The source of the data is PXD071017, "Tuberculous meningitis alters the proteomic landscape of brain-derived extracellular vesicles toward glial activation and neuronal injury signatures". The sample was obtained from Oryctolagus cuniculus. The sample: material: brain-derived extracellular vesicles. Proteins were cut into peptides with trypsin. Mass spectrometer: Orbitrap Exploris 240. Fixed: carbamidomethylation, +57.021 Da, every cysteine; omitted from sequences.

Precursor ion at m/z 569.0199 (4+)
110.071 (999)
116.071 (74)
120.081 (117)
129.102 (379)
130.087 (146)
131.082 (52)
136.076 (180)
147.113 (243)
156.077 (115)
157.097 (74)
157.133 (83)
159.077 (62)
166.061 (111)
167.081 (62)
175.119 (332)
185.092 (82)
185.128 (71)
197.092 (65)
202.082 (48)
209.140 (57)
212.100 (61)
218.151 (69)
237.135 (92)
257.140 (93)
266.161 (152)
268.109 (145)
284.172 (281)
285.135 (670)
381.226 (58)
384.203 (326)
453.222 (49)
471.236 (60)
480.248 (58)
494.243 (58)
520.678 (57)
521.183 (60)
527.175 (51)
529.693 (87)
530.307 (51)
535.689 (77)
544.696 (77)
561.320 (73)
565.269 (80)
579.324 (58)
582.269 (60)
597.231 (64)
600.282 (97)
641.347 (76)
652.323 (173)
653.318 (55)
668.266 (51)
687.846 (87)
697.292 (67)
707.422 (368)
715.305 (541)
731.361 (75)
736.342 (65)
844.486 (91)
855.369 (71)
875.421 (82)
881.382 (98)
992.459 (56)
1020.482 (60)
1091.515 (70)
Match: FHVSEDPSASNEEHPNLVHK
Confidence: very strong
Modified residues: none; Protein match: Glycogen debranching enzyme (AGL, P35574); Protein positions: 1362-1381; Neutral mass: 2272.050 Da; Order not fixed by the main ion series: F1-H2, S10-E13, P15-V18
Ions assigned: imm H 110.071; imm F 120.081; y1-H2O 129.102; y1-NH3 130.087; int(SA-CO) 131.082; y1 147.113; int(PS-CO) 157.097; int(SA) 159.077; int(PS-H2O) 167.081; int(PS) 185.092; int(SN) 202.082; int(HV-CO) 209.140; int(HV) 237.135; a2 257.140; y2-H2O 266.161; y2 284.172; b2 285.135; b3 384.203; b4-H2O 453.222; b4 471.236; b5-H2O 582.269; b5 600.282; y11++ 652.323; y12++ 687.846; b6-H2O 697.292; y6 707.422; b6 715.305; y13++ 731.361; y7 844.486; b8-H2O 881.382